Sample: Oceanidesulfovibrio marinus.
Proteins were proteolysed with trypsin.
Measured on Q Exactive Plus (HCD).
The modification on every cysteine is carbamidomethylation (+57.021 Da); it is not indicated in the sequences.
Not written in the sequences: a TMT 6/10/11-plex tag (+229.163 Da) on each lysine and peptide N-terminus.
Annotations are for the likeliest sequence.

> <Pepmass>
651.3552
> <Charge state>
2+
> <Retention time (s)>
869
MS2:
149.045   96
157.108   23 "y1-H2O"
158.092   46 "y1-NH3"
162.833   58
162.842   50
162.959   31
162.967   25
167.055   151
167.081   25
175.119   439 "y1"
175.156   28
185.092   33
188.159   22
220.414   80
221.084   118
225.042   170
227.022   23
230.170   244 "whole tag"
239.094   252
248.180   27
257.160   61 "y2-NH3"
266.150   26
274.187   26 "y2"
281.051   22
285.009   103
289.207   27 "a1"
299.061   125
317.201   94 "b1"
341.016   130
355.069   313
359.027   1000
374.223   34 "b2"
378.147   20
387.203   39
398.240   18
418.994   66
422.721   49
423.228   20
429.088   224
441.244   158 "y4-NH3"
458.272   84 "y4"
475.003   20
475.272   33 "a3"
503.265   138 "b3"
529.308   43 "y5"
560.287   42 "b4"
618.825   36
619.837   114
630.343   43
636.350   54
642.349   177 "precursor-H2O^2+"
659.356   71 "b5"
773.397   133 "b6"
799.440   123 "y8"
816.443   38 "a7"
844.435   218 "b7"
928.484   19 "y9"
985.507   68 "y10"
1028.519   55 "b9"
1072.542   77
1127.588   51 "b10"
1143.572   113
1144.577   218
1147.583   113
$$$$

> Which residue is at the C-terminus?
Arginine, symbol R.

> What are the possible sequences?
#1 SGEGVNAPSVR 99%

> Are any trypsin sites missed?
No missed cleavages.

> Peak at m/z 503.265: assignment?
The signal at m/z 503.265 corresponds to b3, namely the first 3 residues (SGE), charge 1+.

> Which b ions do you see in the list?
b1, b2, b3, b4, b5, b6, b7, b9 and b10.